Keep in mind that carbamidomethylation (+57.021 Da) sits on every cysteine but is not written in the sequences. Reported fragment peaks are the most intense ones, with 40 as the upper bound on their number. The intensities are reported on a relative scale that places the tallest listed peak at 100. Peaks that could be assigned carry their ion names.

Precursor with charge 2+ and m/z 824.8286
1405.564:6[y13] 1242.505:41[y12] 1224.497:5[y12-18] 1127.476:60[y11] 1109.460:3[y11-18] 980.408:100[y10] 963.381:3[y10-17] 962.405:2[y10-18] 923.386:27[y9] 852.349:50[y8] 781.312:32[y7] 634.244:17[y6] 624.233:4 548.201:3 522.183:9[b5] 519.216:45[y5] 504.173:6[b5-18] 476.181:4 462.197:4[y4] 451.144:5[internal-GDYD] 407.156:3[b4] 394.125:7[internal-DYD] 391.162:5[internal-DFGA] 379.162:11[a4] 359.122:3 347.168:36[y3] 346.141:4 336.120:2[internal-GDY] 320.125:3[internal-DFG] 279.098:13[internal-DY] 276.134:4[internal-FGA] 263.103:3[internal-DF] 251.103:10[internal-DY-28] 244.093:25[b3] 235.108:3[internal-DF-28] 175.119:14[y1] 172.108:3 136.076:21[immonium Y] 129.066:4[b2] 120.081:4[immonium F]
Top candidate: AGDYDFGAAFDGDGDR (very strong, 99%)
Calculated monoisotopic mass: 1647.6437 Da; Precursor error: -0.7 ppm; Bonds covered: 13 of 15; Protein: phosphoglucomutase (alpha-D-glucose-1,6-bisphosphate-dependent) (LOC113503659, A0A7E5WL71); Residues: 277-292; Protein's organism: Trichoplusia ni; Residues the ladder does not order: A1-G2, G14-D15

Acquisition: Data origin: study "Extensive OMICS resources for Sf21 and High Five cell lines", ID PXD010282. The study's record names Spodoptera frugiperda and Trichoplusia ni. Experimental condition: strain: High Five; material: cells; extract: tryptic peptides, high pH reversed-phase prefractionated; method: MaxQuant Andromeda peak list, HCD FTMS. Proteins were digested with trypsin. Fragment peaks have been charge-reduced to 1+ wherever their charge could be determined.